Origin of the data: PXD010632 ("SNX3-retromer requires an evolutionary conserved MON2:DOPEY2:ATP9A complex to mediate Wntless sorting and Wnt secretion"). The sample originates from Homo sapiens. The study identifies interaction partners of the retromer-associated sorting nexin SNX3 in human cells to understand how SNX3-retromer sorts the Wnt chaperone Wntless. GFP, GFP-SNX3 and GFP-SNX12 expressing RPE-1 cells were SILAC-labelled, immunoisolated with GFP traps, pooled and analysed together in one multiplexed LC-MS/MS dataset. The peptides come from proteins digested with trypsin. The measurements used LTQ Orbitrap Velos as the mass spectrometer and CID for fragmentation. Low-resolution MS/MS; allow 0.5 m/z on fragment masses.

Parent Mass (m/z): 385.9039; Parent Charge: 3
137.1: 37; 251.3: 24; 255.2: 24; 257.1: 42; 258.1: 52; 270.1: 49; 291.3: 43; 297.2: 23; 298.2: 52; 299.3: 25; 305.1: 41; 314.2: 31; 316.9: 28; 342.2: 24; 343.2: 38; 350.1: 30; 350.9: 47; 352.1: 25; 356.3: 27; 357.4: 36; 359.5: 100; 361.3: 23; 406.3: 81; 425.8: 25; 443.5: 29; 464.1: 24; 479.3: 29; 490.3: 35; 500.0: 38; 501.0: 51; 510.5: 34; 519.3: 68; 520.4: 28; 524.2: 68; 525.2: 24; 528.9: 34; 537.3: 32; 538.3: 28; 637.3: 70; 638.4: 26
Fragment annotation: 137.1 is y1-H2O, 251.3 is y4-H2O(2+), 291.3 is y2, 316.9 is y5(2+), 406.3 is y3, 519.3 is y4, 520.4 is y4+i, 524.2 is b4, 525.2 is b4+i, 528.9 is y8(2+), 637.3 is b5, 638.4 is b5+i
ID: VR(+10)EELIDK(+8)K(+8)
Confidence: 99%
Could also be: n/a
PTMs: a heavy SILAC label on R2, a heavy SILAC label on K8 and a heavy SILAC label on K9 | Calculated mass: 1154.6869 Da | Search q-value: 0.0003 | Order not shown by the fragments: R2-E4